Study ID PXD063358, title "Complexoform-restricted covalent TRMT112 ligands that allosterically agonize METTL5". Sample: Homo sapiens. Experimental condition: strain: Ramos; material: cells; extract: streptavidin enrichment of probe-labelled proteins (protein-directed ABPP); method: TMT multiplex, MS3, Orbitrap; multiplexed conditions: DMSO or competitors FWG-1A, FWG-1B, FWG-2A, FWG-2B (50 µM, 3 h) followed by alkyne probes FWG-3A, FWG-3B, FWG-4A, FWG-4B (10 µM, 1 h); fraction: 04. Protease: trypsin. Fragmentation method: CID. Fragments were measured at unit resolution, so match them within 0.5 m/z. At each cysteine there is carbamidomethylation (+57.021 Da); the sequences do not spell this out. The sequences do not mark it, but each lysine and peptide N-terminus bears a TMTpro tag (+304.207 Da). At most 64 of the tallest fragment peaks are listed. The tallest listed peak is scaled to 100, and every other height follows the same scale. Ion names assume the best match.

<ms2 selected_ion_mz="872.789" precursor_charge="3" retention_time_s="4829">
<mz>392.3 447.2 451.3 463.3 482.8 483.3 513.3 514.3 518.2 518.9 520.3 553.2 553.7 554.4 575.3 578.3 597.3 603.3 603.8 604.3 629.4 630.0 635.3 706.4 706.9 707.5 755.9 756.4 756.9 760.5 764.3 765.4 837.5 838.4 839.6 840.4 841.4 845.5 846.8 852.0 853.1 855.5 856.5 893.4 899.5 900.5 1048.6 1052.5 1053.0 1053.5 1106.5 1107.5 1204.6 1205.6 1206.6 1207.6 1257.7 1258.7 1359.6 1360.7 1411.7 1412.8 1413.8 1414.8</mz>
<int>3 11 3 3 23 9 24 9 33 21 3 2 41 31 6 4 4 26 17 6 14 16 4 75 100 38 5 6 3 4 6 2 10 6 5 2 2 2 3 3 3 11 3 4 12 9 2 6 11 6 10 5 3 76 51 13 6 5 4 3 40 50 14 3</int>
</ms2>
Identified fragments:
y4 513.3
y7 837.5
y11 1257.7
y11++ 629.4
y13 1411.7
y13++ 706.4
y14++ 755.9
b1 392.3
b2 463.3
b3 578.3
b4 635.3
b5 764.3
b6 893.4
b6++ 447.2
b7++ 482.8
b8++ 518.2
b9 1106.5
b9++ 553.7
b10 1205.6
b10++ 603.3
b12 1359.6
b19++ 1053.0
y4 isotope 514.3
b5 isotope 765.4
y7 isotope 838.4
b9 isotope 1107.5
b10 isotope 1206.6
y11 isotope 1258.7
b12 isotope 1360.7
Sequences that fit:
  SADGEEAAAVPGPPPEPQVPQLR, confident, 99%
Monoisotopic mass: 2615.3516 Da; Species: Homo sapiens; Observed mass: 2615.345 Da